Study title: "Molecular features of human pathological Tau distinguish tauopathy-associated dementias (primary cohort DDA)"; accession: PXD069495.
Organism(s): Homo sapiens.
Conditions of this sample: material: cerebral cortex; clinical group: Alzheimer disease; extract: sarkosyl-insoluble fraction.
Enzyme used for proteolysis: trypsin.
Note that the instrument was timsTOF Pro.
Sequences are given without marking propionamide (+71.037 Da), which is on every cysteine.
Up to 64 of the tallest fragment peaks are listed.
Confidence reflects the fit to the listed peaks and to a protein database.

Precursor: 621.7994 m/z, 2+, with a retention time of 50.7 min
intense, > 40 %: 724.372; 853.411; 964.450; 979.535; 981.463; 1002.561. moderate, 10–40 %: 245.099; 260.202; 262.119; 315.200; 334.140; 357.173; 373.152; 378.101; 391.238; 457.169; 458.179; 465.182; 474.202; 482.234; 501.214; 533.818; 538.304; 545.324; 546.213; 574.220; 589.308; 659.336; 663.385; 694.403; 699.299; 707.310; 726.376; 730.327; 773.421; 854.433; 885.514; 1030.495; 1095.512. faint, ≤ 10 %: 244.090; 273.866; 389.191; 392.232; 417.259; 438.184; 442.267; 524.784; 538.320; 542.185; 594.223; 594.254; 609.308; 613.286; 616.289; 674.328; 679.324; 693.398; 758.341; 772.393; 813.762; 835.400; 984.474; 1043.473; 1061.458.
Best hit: FNQEGEFMLK
How sure: confident
Mods: none
Elemental formula: C56H83N13O17S
Calculated mass: 1241.5751 Da
Intensity explained: 40%
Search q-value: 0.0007
Organism: Homo sapiens
Residues whose order the peaks leave open: G5-E6, M8-K10
Assignments:
b(2) 262.119
GEF internal 334.140
b(3)-NH3 373.152
y(3) 391.238
GEFM internal 465.182
y(8)-H2O^2 482.234
b(4)-H2O 501.214
y(4) 538.304
precursor-NH3^2 613.286
y(6) 724.372
y(7)-H2O 835.400
y(7) 853.411
y(8)-NH3 964.450
y(8) 981.463
y(9) 1095.512